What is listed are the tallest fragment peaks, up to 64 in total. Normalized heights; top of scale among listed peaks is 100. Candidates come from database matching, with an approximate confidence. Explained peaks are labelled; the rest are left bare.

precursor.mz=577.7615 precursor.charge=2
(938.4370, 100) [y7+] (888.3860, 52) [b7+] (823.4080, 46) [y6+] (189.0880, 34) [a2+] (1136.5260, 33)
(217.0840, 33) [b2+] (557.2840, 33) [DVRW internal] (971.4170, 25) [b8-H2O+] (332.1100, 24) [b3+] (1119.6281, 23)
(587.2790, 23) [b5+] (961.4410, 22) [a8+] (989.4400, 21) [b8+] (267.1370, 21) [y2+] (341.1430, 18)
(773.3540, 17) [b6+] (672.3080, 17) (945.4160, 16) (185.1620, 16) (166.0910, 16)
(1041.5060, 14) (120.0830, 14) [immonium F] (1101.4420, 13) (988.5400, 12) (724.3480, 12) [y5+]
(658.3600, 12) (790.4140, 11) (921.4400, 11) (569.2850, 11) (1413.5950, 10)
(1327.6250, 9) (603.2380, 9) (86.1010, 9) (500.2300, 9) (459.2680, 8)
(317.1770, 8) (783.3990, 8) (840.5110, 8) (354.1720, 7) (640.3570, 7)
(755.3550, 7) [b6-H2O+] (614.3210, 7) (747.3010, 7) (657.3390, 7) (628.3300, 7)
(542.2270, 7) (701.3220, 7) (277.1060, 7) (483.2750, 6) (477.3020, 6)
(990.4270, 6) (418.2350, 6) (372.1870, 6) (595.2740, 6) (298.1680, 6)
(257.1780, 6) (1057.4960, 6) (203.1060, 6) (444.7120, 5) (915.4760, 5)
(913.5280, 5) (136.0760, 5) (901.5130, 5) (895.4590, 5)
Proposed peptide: SEDVRWDTF, 99%
Formula: C51H71N13O18
Precursor mass error: +3.8 ppm
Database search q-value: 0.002

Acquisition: Species of origin: Homo sapiens. The study asks whether the peptide-editing chaperone tapasin focuses the MHC class I peptide repertoire toward high-affinity ligands. MHC class I peptides were eluted from 721.220 cells engineered to express tapasin and one of three closely related allomorphs: HLA-B*44:02 (tapasin dependent), HLA-B*44:05 (tapasin independent) or HLA-B*44:05 W147A (tapasin dependent). The peptides of each line were fractionated into pools and analysed by mass spectrometry. Non-denaturing cell lysis, MHC class I immunoaffinity purification with pan-HLA class I antibody W6/32, acid elution of peptides, fractionation into 9 peptide pools per line; DDA on a SCIEX TripleTOF 5600+. Sample conditions: strain: LCL 721.220; material: B-lymphoblast cell line; genotype: HLA-B*44:05 with tapasin; extract: MHC class I immunoaffinity purified peptides, acid eluted; fraction: 1. Note that the peptides were measured with no protease digestion. Which instrument? TripleTOF 5600.